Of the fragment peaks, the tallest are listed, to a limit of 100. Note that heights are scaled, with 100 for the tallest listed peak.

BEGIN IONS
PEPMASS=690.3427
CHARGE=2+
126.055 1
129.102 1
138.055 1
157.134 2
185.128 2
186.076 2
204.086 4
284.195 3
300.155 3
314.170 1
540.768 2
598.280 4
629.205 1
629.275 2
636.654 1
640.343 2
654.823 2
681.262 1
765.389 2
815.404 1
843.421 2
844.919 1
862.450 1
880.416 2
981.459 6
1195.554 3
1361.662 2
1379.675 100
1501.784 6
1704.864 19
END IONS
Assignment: ALDVTDK(+8.01)EGEER(+10.01) - very strong
Calculated mass: 1378.6695 Da
Precursor mass error: +1.0 ppm
Matched intensity: 73%
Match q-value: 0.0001
Source protein: Fanconi anemia group I protein (FANCI, Q9NVI1)
Location: 933-944
Species: Homo sapiens
Measured neutral mass: 1378.671 Da
Residues the ladder does not order: E8-E10
Peak annotations: y(2) 314.170; y(5) 629.275; y(6) 765.389; y(7) 880.416; y(8) 981.459; y(9) 2+ 540.768; y(11) 2+ 654.823; b(2) 185.128; b(3) 300.155; b(11) 1195.554; b(11) 2+ 598.280; a(2) 157.134; precursor 1379.675

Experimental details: The sample was sourced from Homo sapiens. Sample conditions: strain: Jurkat T cells with heavy-labelled Raji B cells; material: PD-1-OST affinity-purified complexes from cell lysate; extract: Strep-Tactin affinity purification. The protease here was trypsin. Measurements were performed with Orbitrap Fusion Lumos as the instrument. Fragment m/z values are singly charged equivalents where a charge could be assigned, and as recorded otherwise.